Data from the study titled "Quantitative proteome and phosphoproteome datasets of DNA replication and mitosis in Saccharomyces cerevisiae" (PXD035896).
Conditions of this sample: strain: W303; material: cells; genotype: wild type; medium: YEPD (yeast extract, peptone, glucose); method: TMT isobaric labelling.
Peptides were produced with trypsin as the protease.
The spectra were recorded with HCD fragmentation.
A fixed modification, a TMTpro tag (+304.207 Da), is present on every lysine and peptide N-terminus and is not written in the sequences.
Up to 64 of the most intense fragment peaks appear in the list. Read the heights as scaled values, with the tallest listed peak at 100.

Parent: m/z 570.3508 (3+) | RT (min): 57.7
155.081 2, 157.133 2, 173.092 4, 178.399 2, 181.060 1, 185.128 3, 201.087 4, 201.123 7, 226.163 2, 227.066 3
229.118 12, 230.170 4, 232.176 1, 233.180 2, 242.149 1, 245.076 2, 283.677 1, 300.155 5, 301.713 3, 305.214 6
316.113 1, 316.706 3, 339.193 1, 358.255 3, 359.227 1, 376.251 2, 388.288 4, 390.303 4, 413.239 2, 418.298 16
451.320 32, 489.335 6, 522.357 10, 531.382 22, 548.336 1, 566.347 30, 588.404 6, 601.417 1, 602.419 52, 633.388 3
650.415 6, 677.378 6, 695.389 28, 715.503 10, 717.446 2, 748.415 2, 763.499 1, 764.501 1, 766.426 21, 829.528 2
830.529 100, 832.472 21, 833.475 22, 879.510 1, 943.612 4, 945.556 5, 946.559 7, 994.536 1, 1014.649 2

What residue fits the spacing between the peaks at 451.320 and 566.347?
The gap comes to 115.027. The residue that fits is aspartate (D), residue mass 115.027.

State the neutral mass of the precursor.
Multiplying (m/z − 1.00728) by 3 gives a neutral mass of 1708.031 Da.

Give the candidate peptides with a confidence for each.
ILAIDIAEDK
Conf.: almost certain, 99%

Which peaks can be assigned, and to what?
157.133 is internal LA-CO; 173.092 is internal AE-CO; 185.128 is internal LA; 201.087 is internal AE; 201.123 is internal ID-CO; 226.163 is y1^2+; 227.066 is internal ED-H2O; 229.118 is internal ID; 245.076 is internal ED; 283.677 is y2^2+; 300.155 is internal AID; 305.214 is intact tag; 316.113 is internal AED; 339.193 is y3-H2O^2+; 390.303 is a1; 413.239 is internal LAID; 418.298 is b1; 451.320 is y1; 531.382 is b2; 548.336 is y2-H2O; 566.347 is y2; 602.419 is b3; 677.378 is y3-H2O; 695.389 is y3; 715.503 is b4; 748.415 is y4-H2O; 766.426 is y4; 830.529 is b5; 879.510 is y5; 943.612 is b6; 994.536 is y6; 1014.649 is b7

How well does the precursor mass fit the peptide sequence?
The expected m/z is 570.3495, making the error +2.2 ppm.